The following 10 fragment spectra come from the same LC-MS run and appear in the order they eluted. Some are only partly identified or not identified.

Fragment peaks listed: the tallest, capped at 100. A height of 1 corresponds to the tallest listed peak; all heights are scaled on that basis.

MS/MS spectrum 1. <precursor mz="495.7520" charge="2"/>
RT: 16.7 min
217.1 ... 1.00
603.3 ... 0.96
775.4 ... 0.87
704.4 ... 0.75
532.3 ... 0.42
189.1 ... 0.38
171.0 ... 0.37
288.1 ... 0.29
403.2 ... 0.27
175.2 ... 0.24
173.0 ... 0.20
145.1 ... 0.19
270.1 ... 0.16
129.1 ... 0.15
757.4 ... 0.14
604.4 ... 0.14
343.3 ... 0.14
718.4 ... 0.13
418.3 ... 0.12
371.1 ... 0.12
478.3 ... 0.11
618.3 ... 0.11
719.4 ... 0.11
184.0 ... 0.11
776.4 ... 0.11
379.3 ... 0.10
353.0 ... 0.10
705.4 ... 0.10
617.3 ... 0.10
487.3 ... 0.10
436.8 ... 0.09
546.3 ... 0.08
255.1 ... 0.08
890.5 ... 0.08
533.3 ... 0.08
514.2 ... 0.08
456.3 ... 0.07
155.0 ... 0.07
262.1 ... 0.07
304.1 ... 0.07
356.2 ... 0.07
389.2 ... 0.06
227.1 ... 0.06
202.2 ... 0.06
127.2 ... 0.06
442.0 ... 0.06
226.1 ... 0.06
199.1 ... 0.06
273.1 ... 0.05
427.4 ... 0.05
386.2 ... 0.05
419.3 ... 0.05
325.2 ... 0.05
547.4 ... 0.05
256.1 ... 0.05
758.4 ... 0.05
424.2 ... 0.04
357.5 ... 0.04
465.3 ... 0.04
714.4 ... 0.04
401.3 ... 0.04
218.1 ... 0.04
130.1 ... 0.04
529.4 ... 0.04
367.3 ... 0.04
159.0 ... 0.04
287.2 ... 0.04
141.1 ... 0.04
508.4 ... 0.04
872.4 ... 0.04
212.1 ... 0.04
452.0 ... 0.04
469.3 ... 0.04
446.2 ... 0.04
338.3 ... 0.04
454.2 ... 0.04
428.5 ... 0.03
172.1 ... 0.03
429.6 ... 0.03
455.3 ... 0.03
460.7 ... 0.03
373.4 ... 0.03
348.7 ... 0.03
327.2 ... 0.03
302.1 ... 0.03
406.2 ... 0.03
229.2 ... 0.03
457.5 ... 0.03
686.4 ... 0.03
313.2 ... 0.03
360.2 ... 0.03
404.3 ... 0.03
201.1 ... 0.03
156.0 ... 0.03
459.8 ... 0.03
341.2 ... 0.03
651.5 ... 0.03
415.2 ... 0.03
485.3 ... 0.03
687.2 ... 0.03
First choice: unidentified
Neutral mass: 989.489 Da

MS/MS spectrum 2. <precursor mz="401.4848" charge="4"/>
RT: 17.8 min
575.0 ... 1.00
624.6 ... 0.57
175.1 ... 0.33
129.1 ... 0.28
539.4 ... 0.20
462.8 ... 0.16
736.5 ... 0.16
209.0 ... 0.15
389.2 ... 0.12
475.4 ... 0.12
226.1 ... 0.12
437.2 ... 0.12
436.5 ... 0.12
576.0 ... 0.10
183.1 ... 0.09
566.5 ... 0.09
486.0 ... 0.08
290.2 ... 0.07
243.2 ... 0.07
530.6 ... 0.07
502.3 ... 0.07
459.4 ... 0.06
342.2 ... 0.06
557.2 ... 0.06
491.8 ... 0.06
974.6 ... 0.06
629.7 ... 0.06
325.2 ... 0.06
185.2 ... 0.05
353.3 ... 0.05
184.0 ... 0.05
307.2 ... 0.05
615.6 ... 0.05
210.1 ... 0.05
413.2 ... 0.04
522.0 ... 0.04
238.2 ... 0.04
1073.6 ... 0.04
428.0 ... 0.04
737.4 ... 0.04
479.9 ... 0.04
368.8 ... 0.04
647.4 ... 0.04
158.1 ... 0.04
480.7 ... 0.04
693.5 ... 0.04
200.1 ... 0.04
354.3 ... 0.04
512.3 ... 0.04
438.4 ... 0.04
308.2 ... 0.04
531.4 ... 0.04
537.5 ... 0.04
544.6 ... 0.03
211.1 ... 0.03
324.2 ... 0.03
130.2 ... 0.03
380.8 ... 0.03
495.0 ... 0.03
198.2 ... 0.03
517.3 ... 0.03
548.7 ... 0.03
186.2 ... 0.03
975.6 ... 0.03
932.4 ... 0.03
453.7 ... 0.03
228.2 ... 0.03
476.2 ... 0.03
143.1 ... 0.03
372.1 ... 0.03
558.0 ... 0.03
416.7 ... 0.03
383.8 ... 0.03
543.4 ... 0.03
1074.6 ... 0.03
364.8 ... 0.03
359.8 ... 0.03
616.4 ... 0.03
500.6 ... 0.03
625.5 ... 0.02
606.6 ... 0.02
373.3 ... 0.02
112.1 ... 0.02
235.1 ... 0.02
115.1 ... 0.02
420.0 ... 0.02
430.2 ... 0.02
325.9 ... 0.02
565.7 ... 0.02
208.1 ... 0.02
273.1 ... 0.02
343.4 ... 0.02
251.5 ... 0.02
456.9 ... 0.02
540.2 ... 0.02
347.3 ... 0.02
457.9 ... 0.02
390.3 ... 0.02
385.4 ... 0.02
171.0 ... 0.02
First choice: INKVAQGRPHIVDR (0.95)
Formula: C69H119N25O19
Share of listed intensity explained: 41%
Neutral mass: 1601.910 Da
Annotation:
  175.1 y1
  290.2 y2
  389.2 y3
  502.3 y4
  736.5 y6
  475.4 y8++
  539.4 y9++
  575.0 y10++
  624.6 y11++
  228.2 b2
  200.1 a2
  390.3 y3 isotope
  737.4 y6 isotope

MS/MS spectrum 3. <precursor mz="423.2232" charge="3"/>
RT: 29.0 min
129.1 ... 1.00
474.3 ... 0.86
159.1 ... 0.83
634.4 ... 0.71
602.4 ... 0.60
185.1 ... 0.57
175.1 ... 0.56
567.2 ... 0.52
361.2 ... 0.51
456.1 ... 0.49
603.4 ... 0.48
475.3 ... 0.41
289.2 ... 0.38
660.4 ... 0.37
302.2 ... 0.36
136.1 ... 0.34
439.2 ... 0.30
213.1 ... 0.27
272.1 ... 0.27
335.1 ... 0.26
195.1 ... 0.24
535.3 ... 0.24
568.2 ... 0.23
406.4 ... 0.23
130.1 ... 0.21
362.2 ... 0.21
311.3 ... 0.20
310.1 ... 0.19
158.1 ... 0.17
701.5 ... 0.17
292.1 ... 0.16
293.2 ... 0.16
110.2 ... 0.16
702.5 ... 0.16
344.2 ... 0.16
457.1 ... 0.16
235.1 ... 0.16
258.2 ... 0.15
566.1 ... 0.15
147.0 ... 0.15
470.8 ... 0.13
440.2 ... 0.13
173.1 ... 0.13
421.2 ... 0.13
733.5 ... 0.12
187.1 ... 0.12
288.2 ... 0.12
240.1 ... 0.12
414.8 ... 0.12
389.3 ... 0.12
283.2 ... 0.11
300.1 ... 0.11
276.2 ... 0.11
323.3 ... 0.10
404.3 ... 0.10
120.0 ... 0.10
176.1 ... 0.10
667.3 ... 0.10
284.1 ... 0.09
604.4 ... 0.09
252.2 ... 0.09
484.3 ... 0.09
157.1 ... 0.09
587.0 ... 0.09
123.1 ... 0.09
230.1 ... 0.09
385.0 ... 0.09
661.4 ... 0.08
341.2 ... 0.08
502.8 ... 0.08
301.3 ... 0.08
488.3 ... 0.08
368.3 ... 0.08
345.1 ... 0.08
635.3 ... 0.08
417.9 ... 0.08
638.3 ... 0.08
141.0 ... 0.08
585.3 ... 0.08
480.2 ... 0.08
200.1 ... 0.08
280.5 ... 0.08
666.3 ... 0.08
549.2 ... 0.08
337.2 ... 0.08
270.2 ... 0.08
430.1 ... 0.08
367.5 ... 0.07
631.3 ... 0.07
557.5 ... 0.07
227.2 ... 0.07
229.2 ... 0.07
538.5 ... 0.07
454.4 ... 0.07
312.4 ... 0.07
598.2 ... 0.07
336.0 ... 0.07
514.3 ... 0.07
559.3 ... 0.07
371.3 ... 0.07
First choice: HGDEQVKIWR (0.99)
Formula: C56H86N18O16
Share of listed intensity explained: 31%
Neutral mass: 1266.648 Da
Annotation:
  175.1 y1
  361.2 y2
  474.3 y3
  602.4 y4
  701.5 y5
  195.1 b2
  310.1 b3
  439.2 b4
  567.2 b5
  666.3 b6
  454.4 b8++
  157.1 y1-H2O
  158.1 y1-NH3
  344.2 y2-NH3
  292.1 b3-H2O
  421.2 b4-H2O
  549.2 b5-H2O
  159.1 W immonium
  568.2 b5 isotope

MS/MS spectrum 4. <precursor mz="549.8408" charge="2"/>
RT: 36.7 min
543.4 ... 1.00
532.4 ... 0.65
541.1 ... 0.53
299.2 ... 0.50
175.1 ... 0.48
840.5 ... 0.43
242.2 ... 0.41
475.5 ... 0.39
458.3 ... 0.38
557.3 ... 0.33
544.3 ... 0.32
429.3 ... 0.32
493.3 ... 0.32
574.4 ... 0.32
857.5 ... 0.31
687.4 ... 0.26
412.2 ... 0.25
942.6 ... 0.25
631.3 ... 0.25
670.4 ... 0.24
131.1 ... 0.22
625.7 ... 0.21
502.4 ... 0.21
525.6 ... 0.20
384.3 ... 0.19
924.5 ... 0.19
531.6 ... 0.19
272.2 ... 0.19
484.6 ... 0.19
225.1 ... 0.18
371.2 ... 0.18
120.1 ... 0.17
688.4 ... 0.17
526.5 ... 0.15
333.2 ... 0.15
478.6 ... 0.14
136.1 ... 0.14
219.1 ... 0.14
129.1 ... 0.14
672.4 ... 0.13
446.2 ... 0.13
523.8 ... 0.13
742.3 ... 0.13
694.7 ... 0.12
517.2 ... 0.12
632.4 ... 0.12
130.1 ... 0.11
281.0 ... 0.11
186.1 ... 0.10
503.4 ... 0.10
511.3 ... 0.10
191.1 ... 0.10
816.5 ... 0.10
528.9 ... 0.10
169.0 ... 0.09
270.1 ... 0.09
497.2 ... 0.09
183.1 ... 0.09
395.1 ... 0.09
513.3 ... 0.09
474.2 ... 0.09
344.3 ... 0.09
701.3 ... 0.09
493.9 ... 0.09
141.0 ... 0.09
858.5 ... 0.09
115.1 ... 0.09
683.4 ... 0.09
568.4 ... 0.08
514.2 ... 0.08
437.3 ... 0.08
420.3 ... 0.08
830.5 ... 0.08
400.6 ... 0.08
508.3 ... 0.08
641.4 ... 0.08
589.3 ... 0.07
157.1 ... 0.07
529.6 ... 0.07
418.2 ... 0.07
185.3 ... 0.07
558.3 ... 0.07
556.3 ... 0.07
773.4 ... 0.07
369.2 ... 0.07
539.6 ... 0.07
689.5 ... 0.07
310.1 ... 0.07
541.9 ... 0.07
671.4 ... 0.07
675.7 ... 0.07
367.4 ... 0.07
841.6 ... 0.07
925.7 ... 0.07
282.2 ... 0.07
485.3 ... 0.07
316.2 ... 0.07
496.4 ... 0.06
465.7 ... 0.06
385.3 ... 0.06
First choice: LQGLIVGSRR (0.99)
Formula: C47H87N17O13
Share of listed intensity explained: 33%
Neutral mass: 1097.667 Da
Annotation:
  175.1 y1
  418.2 y3
  475.5 y4
  574.4 y5
  687.4 y6
  344.3 y6++
  857.5 y8
  429.3 y8++
  493.3 y9++
  242.2 b2
  299.2 b3
  412.2 b4
  924.5 b9
  157.1 y1-H2O
  556.3 y5-H2O
  225.1 b2-NH3
  281.0 b3-H2O
  395.1 b4-NH3
  508.3 b5-NH3
  384.3 a4
  541.1 p-H2O++
  858.5 y8 isotope
  925.7 b9 isotope

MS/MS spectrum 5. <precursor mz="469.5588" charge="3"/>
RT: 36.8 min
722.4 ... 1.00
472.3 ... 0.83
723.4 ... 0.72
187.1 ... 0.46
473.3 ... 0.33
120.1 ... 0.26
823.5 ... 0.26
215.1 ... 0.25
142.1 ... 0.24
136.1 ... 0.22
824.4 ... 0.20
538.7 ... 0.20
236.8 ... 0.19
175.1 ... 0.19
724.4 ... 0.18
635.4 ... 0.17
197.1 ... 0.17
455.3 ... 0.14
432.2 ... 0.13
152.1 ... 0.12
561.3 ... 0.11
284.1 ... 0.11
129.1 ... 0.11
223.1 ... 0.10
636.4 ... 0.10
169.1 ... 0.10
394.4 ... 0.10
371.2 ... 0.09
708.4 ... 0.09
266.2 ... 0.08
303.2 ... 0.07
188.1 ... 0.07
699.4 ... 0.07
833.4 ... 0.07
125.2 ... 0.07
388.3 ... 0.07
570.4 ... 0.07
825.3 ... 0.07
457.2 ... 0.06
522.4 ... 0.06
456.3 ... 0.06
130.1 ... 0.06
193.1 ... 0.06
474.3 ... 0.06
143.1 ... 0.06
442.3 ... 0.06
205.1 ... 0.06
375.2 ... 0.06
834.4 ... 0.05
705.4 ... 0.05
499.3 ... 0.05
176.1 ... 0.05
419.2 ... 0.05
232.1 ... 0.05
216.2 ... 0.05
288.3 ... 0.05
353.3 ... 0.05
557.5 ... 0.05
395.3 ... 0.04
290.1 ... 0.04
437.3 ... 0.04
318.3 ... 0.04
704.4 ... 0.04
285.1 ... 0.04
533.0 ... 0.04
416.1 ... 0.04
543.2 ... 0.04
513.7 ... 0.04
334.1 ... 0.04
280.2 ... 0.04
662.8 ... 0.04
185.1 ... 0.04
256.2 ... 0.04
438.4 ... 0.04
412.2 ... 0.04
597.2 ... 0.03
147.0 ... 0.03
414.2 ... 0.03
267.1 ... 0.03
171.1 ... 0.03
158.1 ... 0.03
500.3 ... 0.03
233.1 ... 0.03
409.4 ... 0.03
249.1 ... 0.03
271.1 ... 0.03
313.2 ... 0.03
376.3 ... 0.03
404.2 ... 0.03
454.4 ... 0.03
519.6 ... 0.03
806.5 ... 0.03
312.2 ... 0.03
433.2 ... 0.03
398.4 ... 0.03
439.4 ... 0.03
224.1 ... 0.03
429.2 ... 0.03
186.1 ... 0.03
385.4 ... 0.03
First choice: unknown
Neutral mass: 1405.655 Da

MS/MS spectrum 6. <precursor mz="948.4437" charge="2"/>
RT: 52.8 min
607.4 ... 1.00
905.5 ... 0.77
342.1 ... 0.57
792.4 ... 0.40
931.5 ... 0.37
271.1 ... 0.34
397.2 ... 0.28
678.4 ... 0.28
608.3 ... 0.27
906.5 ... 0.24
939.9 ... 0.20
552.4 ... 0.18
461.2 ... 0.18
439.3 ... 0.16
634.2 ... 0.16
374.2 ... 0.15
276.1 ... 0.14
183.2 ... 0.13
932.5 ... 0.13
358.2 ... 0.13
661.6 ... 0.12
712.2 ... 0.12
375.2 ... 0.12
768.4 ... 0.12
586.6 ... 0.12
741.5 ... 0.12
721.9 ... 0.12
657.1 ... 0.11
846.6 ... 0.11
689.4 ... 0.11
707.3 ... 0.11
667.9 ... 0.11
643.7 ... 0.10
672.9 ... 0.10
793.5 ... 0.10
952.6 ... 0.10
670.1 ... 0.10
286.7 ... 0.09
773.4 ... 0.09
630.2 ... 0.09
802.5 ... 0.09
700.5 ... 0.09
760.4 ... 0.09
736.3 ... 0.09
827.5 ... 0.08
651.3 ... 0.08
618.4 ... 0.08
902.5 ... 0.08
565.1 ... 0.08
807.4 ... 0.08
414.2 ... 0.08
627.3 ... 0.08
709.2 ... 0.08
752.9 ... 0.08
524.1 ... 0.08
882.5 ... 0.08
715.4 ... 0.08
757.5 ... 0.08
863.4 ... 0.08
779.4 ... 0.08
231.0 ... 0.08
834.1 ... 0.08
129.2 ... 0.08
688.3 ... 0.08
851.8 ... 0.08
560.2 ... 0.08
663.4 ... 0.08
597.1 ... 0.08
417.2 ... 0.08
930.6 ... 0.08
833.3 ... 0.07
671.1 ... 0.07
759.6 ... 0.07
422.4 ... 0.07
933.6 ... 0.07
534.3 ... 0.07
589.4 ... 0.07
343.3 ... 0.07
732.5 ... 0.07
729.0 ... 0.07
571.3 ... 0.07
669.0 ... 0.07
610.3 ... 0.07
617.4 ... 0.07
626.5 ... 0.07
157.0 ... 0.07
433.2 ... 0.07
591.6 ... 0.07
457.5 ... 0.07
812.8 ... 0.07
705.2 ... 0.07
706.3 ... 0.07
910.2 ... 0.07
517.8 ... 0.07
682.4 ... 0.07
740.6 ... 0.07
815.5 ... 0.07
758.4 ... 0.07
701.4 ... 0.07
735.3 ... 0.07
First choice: not identified
Neutral mass: 1894.873 Da

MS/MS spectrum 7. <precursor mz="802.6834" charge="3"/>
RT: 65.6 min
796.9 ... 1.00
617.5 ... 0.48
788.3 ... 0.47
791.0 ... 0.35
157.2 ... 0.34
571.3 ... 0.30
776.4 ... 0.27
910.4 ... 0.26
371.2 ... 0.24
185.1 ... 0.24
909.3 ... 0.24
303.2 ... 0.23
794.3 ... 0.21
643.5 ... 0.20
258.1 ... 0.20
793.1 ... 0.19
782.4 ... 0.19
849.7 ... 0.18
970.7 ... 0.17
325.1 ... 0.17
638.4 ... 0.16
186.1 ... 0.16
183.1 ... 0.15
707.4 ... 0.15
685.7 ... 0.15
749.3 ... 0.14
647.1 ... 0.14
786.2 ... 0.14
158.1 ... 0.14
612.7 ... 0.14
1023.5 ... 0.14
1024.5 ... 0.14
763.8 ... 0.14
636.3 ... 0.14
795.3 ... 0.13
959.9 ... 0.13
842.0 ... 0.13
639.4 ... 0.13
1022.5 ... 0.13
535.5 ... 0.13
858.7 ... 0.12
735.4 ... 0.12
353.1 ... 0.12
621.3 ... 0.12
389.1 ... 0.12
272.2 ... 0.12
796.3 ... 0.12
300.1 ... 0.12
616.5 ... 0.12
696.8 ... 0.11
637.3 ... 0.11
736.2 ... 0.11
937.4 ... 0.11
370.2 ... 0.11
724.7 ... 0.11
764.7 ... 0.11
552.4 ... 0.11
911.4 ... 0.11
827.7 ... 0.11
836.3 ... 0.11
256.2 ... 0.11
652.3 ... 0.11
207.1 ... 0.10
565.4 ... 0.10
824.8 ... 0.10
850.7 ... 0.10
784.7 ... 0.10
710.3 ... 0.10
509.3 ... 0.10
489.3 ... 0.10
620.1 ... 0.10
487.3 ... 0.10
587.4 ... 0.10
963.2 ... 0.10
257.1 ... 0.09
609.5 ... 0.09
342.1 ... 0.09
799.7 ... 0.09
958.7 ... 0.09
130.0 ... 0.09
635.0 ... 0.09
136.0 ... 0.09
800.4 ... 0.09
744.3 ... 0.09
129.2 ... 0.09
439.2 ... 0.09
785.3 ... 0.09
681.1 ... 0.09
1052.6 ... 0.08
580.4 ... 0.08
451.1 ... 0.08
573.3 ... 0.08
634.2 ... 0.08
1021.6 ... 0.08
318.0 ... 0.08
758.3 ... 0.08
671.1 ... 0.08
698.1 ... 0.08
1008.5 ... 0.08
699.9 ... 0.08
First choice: unknown
Neutral mass: 2405.028 Da

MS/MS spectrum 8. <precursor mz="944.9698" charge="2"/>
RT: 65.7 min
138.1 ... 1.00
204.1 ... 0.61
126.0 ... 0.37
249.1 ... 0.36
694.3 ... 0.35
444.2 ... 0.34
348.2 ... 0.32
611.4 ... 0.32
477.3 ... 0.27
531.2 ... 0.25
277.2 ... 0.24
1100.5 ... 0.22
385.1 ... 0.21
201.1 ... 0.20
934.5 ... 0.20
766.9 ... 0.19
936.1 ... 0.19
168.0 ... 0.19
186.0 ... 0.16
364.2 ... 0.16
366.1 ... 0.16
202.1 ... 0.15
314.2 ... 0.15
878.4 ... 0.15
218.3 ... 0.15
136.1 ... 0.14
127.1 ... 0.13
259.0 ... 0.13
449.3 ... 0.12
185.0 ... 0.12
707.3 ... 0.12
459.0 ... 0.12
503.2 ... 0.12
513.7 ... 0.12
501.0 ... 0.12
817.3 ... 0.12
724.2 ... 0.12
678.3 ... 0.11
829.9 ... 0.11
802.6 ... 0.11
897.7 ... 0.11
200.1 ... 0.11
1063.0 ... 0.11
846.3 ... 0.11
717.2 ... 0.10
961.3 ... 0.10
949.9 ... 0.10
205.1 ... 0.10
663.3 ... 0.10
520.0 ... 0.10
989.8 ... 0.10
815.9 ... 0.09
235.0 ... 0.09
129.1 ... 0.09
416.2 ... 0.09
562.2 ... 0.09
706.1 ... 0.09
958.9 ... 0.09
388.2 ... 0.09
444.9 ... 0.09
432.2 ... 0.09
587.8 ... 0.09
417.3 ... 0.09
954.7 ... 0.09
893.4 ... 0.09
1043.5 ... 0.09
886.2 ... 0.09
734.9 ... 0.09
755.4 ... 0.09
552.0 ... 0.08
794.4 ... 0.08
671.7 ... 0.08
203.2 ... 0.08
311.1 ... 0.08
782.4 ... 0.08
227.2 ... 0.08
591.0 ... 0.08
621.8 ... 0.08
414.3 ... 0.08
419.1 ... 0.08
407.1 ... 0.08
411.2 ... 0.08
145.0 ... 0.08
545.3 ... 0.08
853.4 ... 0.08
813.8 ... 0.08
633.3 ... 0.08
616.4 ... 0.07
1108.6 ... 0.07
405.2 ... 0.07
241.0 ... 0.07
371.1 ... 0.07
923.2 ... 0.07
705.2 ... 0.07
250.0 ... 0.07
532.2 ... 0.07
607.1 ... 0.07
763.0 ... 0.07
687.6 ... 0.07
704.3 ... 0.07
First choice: LYAELAQGSYVYSPEAK (0.90)
Formula: C87H129N19O28
Share of listed intensity explained: 27%
Neutral mass: 1887.925 Da
Annotation:
  218.3 y2
  444.2 y4
  531.2 y5
  694.3 y6
  1043.5 y9
  1100.5 y10
  277.2 b2
  348.2 b3
  477.3 b4
  846.3 b8
  129.1 y1-H2O
  200.1 y2-H2O
  201.1 y2-NH3
  249.1 a2
  449.3 a4
  562.2 a5
  633.3 a6
  936.1 p-H2O++
  136.1 Y immonium
  532.2 y5 isotope

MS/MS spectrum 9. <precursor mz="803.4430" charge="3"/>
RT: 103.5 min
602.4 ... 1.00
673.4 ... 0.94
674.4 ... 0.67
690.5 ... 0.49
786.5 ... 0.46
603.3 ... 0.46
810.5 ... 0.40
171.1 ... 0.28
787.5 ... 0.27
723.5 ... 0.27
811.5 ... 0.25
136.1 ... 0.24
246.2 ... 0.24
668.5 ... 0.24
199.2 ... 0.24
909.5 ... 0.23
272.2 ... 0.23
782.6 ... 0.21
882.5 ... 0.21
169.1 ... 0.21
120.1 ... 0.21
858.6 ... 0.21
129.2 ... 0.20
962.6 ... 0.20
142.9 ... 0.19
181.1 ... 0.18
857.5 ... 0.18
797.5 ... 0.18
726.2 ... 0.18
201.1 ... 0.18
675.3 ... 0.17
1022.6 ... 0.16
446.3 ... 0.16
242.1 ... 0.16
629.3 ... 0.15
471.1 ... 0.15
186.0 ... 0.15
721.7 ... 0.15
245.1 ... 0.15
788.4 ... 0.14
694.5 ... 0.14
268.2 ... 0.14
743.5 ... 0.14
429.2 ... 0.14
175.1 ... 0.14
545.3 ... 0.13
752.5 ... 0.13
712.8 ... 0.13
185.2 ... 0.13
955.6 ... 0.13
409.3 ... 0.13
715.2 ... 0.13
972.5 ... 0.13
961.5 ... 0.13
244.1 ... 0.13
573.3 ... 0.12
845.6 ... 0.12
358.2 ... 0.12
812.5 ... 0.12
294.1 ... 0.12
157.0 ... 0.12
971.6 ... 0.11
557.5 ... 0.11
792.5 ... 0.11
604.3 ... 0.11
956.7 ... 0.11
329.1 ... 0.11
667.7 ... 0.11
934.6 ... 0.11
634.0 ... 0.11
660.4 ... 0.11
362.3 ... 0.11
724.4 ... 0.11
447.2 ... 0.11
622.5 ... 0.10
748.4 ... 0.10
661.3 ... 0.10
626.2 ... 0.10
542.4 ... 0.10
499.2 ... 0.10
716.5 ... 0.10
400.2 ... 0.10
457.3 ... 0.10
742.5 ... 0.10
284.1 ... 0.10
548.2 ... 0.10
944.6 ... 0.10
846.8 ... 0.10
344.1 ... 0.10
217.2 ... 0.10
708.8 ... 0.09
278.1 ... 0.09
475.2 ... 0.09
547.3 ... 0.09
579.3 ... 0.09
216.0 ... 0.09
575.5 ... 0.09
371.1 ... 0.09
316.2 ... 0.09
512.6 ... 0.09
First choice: no peptide assigned
Neutral mass: 2407.307 Da

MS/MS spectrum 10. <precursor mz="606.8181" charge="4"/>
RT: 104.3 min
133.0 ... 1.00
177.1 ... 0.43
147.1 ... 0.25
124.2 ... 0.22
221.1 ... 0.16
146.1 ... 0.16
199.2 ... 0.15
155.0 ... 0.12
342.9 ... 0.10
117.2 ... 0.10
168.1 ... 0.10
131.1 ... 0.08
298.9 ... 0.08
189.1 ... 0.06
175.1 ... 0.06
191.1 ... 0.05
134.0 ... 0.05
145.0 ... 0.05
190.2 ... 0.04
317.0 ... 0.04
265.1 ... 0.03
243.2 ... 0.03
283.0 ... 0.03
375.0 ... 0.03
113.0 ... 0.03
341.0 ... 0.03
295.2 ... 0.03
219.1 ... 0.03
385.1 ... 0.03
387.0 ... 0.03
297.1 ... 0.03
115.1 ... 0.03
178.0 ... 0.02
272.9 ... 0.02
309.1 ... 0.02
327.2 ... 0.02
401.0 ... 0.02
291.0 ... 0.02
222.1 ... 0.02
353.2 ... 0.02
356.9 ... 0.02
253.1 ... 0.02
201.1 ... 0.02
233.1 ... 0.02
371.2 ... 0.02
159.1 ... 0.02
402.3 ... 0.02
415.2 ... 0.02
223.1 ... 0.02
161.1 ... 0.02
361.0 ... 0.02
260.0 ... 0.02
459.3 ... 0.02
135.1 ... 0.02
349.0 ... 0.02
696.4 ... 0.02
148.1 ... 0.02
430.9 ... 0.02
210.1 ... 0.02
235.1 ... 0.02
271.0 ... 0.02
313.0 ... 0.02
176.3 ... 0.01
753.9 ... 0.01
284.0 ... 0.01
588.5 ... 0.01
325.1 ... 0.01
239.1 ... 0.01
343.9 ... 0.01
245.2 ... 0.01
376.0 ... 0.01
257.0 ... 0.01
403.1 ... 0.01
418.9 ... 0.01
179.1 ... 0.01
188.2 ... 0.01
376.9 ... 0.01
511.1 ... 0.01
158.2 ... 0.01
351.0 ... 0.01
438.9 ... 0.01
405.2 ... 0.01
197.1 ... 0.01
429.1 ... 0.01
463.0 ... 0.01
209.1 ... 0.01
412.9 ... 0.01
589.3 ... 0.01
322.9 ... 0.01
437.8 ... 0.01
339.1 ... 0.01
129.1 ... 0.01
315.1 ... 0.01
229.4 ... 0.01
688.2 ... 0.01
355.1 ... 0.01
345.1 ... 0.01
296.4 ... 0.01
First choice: EGKPYMVLDAIADFRELTDIK (0.55)
Neutral mass: 2423.243 Da
Annotation:
  147.1 y1
  131.1 y2++
  243.2 y2-NH3
  159.1 a2

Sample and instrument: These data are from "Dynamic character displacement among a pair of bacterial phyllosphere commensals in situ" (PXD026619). The study's record names Rhizobium sp. Leaf68 and Sphingomonas sp. Leaf257. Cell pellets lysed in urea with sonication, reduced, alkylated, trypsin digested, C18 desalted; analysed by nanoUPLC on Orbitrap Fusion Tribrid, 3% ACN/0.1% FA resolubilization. Digested with trypsin. These are HCD spectra acquired on Orbitrap Fusion. Fragment m/z values are accurate only to about 0.5.